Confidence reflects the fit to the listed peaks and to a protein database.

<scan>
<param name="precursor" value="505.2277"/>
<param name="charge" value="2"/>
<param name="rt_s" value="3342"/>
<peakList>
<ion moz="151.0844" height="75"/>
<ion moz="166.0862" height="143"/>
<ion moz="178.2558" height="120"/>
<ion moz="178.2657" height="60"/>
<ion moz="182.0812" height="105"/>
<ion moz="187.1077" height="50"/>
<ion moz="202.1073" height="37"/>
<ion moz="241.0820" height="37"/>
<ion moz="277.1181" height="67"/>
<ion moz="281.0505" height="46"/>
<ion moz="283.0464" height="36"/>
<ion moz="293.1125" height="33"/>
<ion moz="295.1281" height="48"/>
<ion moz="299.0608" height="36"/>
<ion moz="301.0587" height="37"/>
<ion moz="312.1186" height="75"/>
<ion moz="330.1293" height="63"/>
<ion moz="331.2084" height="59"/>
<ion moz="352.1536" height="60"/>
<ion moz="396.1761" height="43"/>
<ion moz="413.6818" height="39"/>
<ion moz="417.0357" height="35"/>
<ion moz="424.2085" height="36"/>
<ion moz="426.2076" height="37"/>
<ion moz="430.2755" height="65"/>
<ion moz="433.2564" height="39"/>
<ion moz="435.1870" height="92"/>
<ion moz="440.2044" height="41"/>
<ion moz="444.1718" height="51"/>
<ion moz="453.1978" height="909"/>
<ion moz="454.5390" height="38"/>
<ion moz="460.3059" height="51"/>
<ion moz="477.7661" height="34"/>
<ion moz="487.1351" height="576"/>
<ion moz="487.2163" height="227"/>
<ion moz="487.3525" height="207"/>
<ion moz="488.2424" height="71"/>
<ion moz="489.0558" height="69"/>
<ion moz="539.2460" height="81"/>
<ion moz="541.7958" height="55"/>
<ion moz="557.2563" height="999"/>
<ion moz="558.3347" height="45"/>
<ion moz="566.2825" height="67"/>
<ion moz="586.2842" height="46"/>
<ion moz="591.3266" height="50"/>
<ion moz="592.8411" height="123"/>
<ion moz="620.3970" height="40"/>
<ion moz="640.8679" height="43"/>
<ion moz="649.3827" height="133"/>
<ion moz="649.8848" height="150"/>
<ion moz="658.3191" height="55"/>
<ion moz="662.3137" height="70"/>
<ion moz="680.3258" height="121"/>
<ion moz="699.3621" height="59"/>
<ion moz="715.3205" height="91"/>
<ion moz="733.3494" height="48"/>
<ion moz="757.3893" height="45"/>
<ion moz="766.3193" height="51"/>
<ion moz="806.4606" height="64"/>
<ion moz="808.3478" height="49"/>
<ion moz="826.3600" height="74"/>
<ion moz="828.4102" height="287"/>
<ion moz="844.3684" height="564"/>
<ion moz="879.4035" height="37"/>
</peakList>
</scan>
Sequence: EEAGGLGTEF
Confidence: confident
PTMs: none | Calculated monoisotopic mass: 1008.4400 Da | Precursor error: +0.8 ppm | Observed mass: 1008.441 Da
Interpreted peaks: 166.0862 -> y1+, 241.0820 -> b2-H2O+, 277.1181 -> y2-H2O+, 295.1281 -> y2+, 312.1186 -> b3-H2O+, 330.1293 -> b3+, 396.1761 -> y3+, 435.1870 -> y4-H2O+, 444.1718 -> b5+, 453.1978 -> y4+, 539.2460 -> b6-H2O+, 557.2563 -> b6+, 566.2825 -> y5+, 662.3137 -> y7-H2O+, 680.3258 -> y7+, 715.3205 -> b8+, 733.3494 -> y8-H2O+, 826.3600 -> b9-H2O+, 844.3684 -> b9+

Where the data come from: The material is from Homo sapiens. Sample details: material: brain tumor tissue; clinical group: medulloblastoma; extract: HLA class I immunoprecipitation (W6/32). No protease was used to prepare these peptides. The measurements used Orbitrap Fusion Lumos as the mass spectrometer and CID for fragmentation.